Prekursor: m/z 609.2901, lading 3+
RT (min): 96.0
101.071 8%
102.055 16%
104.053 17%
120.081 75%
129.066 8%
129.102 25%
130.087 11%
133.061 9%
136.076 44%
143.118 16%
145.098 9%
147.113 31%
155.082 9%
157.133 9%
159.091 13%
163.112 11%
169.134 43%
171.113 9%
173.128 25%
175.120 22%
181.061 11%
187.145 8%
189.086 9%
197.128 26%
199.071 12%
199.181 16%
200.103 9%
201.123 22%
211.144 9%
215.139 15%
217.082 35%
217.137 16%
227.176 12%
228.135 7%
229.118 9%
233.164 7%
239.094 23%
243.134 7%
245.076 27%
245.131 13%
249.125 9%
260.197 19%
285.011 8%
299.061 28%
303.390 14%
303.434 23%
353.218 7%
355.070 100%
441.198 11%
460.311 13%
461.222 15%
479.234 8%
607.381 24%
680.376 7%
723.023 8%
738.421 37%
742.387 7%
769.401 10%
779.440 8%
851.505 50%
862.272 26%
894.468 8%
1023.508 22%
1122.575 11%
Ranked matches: {"DEDSEDNGIIMFSILK": "almost certain, 99%"}
Monoisotopic mass: 1824.8451 Da
Error: +1.8 ppm
Share of listed intensity explained: 36%
Protein: Cadherin-related family member 2 (Cdhr2, E9Q7P9)
Position in protein: 954-969
Precursor neutral mass: 1824.848 Da
Order not fixed by the main ion series: D1-E2, D3-G8
Marked peaks: imm(F) (120.081), y7 (851.505), y6 (738.421), a2 (217.082), y1 (147.113), b2 (245.076), b8 (862.272), y1-H2O (129.102), y5 (607.381), y2 (260.197), imm(M) (104.053), imm(E) (102.055), y4 (460.311), y1-NH3 (130.087), int(IMFS) (479.234), y3 2+ (187.145)

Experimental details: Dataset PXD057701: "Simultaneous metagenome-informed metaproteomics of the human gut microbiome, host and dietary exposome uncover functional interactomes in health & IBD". The study covers Homo sapiens and Mus musculus. Protease for the digest: trypsin. Fragmentation | HCD.